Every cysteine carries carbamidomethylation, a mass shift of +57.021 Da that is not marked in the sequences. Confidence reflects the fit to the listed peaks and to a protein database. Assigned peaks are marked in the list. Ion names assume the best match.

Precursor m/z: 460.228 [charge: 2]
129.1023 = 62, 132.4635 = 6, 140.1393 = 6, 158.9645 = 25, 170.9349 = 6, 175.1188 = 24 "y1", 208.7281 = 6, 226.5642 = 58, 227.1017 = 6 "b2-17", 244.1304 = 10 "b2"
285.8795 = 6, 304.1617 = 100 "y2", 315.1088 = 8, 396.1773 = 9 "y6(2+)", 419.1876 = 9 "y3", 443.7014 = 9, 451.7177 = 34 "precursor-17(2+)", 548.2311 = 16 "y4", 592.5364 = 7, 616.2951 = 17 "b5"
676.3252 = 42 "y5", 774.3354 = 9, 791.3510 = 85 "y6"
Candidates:
1. KDKEDER (confident)
Matched intensity: 63%
Backbone bonds with an ion: 6 of 6
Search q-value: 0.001
Precursor neutral mass: 918.441 Da

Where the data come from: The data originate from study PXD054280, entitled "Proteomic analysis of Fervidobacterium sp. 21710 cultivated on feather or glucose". Sample conditions: organism: Fervidobacterium sp; strain: DSM 21710; genome: CP126500. Protease used: trypsin. The peptides were measured on Orbitrap Exploris 480.